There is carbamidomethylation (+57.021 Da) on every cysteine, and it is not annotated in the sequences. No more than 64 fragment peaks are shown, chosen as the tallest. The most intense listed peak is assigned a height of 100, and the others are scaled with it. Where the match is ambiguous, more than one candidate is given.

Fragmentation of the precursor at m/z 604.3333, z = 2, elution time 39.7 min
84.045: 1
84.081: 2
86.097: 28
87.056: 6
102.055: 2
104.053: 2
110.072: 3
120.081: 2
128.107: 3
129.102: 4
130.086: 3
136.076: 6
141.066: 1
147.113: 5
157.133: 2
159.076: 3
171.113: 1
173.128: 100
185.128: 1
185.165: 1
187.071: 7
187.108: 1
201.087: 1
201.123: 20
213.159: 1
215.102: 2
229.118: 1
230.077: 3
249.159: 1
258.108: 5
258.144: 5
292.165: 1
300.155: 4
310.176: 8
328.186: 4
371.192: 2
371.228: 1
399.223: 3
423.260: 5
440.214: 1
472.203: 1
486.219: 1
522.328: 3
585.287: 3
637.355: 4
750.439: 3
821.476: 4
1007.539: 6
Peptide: SLGEAIDVLYK (99%)
Modifications: none; Precursor error: +2.0 ppm; Explained intensity: 90%; From protein: Fatty acid oxidation complex subunit alpha (fadB, B6EGU2); Residues: 38-48; Taxon: Aliivibrio salmonicida; Observed mass: 1206.652 Da
Peak identities:
84.045: 1 [immonium E-H2O]
84.081: 2 [immonium K-NH3]
86.097: 28 [immonium L/I]
87.056: 6 [none]
102.055: 2 [immonium E]
104.053: 2 [none]
110.072: 3 [none]
120.081: 2 [none]
128.107: 3 [none]
129.102: 4 [y1-H2O]
130.086: 3 [y1-NH3]
136.076: 6 [immonium Y]
141.066: 1 [none]
147.113: 5 [y1]
157.133: 2 [internal-AI-CO]
159.076: 3 [internal-GE-CO]
171.113: 1 [internal-LG]
173.128: 100 [a2]
185.128: 1 [internal-AI]
185.165: 1 [internal-VL-CO]
187.071: 7 [internal-GE]
187.108: 1 [internal-DV-CO]
201.087: 1 [internal-EA]
201.123: 20 [b2]
213.159: 1 [internal-VL]
215.102: 2 [internal-DV]
229.118: 1 [internal-ID]
230.077: 3 [none]
249.159: 1 [none]
258.108: 5 [internal-GEA]
258.144: 5 [b3]
292.165: 1 [y2-H2O]
300.155: 4 [internal-LGE]
310.176: 8 [y2]
328.186: 4 [internal-IDV]
371.192: 2 [internal-LGEA]
371.228: 1 [none]
399.223: 3 [internal-AIDV]
423.260: 5 [y3]
440.214: 1 [b5-H2O]
472.203: 1 [none]
486.219: 1 [none]
522.328: 3 [y4]
585.287: 3 [none]
637.355: 4 [y5]
750.439: 3 [y6]
821.476: 4 [y7]
1007.539: 6 [y9]

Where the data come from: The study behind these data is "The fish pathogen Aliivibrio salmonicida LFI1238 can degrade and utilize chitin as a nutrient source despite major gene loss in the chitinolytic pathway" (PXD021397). The sample was sourced from Aliivibrio salmonicida LFI1238. The sample: strain: LFI1238; medium: minimal medium with 1% beta-chitin as sole carbon source; time: mid-exponential phase. The digesting enzyme was trypsin. Fragmentation was carried out by HCD, with Q Exactive as the instrument.